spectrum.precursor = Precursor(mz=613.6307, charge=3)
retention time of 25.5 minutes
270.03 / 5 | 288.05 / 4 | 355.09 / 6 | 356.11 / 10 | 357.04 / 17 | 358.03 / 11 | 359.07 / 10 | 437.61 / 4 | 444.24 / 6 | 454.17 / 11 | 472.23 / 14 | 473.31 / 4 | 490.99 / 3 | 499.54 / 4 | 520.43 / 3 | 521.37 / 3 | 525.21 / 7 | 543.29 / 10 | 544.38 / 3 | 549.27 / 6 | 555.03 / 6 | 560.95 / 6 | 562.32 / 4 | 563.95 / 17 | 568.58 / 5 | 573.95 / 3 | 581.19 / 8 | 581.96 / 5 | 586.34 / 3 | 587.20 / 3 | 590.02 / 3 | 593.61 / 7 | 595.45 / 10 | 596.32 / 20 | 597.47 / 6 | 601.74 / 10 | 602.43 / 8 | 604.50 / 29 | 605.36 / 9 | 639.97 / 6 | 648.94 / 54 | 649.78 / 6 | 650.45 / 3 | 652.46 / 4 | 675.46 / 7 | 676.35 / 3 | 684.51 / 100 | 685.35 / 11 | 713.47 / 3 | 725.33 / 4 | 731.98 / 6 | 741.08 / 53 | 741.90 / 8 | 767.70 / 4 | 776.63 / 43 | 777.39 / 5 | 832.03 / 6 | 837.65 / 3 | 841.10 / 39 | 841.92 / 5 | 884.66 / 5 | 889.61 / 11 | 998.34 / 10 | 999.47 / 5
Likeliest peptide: ASEALAAVKGDTDM[+15.9949]SGATK
Confidence: confident
Also possible: -
Modifications: oxidation on M14
Chemical formula: C74H127N21O31S
Monoisotopic mass: 1837.8728 Da
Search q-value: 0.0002
Measured neutral mass: 1837.870 Da
Residues whose order the peaks leave open: A1-S2, A7-V8, G10-T12, D13-K19
Interpreted peaks:
725.33 y7
998.34 y10
563.95 y11(2+)
648.94 y13(2+)
684.51 y14(2+)
741.08 y15(2+)
776.63 y16(2+)
841.10 y17(2+)
288.05 b3
472.23 b5
543.29 b6
713.47 b8
270.03 b3-H2O
454.17 b5-H2O
525.21 b6-H2O
596.32 b7-H2O
473.31 b5+i
544.38 b6+i
597.47 b7-H2O+i
999.47 y10+i

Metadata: Experimental condition: run type: fraction series; organism: Methanosaeta and Candidatus Velamenicoccus archaeovorus (enrichment culture); material: cells; medium: methanogenic medium with limonene as carbon source; extract: 10 000 S pellet (10kS cells); fraction: gel slice 01. Protease for the digest: trypsin. Fragment spectra were generated by CID and measured on LTQ Orbitrap Velos. Expect fragment mass errors of up to 0.5 m/z.